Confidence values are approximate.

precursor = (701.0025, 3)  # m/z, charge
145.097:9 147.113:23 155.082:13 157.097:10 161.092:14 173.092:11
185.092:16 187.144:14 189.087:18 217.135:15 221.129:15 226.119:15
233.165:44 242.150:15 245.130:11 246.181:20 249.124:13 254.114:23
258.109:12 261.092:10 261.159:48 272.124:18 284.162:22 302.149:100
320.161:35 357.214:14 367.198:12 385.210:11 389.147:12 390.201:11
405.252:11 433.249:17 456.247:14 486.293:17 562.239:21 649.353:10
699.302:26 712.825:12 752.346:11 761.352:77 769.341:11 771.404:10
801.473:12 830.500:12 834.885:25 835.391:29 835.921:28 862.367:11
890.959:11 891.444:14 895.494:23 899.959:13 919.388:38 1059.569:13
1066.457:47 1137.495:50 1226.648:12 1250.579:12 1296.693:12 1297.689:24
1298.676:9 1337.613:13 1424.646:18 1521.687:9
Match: ATFLFPSSIAFGYHGDENK (prob. 50%); alternatively ATFLFPSSLAFGYHGDENK (prob. 50%)
I/L variants: identical fragment masses.
Measured neutral mass: 2099.986 Da
Fragment ions, assuming the first: 145.097 is a2; 147.113 is y1; 155.082 is b2-18; 157.097 is int PS-28; 173.092 is b2; 185.092 is int PS; 217.135 is int FP-28; 221.129 is int TF-28; 245.130 is int FP; 249.124 is int TF; 254.114 is int PSS-18; 261.159 is y2; 272.124 is int PSS; 302.149 is b3-18; 320.161 is b3; 385.210 is int PSSI; 390.201 is y3; 405.252 is a4; 433.249 is b4; 456.247 is int PSSIA; 562.239 is y5; 699.302 is y6; 712.825 is y13^2; 752.346 is y14-18^2; 761.352 is y14^2; 834.885 is y15^2; 835.391 is y15^2 iso1; 862.367 is y7; 919.388 is y8; 1066.457 is y9; 1137.495 is y10; 1250.579 is y11; 1337.613 is y12; 1424.646 is y13; 1521.687 is y14

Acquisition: The biological material was derived from Maribacter sp. MAR_2009_72. Sample details: strain: MAR_2009_72 (DSM 29384); material: cells; medium: HaHa_100V with 0.3 g/L casamino acids; treatment: galactose; dose: 2 g/L; time: harvest at OD600 0.25. The digestion used trypsin. Fragmentation by HCD; spectra measured on Q Exactive HF.